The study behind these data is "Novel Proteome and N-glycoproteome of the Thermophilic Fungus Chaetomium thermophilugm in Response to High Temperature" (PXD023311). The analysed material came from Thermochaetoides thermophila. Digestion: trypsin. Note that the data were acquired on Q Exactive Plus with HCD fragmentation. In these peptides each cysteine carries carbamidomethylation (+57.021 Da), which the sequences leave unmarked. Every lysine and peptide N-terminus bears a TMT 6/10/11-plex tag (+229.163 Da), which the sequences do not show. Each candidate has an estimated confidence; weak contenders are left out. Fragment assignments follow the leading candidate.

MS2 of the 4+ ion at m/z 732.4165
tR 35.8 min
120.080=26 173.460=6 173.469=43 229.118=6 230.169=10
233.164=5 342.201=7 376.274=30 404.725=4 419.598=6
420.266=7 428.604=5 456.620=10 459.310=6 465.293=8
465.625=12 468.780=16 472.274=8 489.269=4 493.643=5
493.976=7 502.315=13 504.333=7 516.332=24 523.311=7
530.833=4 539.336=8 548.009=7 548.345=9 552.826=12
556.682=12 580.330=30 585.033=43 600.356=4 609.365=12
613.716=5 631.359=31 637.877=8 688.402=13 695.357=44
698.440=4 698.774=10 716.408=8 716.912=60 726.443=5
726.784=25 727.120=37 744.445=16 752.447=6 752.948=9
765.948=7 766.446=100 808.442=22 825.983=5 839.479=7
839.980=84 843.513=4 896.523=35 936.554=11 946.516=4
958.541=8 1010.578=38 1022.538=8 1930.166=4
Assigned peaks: F immonium (120.080), int(LD) (229.118), tag ion (230.169), int(LLD) (342.201), y1 (376.274), y5²⁺ (404.725), y2-CH4SO (459.310), b4²⁺ (468.780), int(FLLD) (489.269), y3-CH4SO (516.332), y2 (523.311), b6²⁺ (552.826), y3 (580.330), b7-H2O²⁺ (600.356), b7²⁺ (609.365), y4-CH4SO (631.359), b8²⁺ (637.877), b9²⁺ (688.402), y4 (695.357), b10²⁺ (716.912), y5-CH4SO (744.445), b11²⁺ (766.446), y5 (808.442), b12²⁺ (839.980), y6-CH4SO (843.513), b13²⁺ (896.523), b4 (936.554), y7-CH4SO (958.541), b15²⁺ (1010.578), y7 (1022.538)
Possible peptides: {"SFKDPAIGTGVFLLDVLN[+0.9840]GM[+15.9949]K": "almost certain"}
Bond coverage: 16 of 20
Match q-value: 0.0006
Protein's organism: Chaetomium thermophilum
Measured neutral mass: 2925.637 Da
Residues whose order the peaks leave open: S1-D4, P5-A6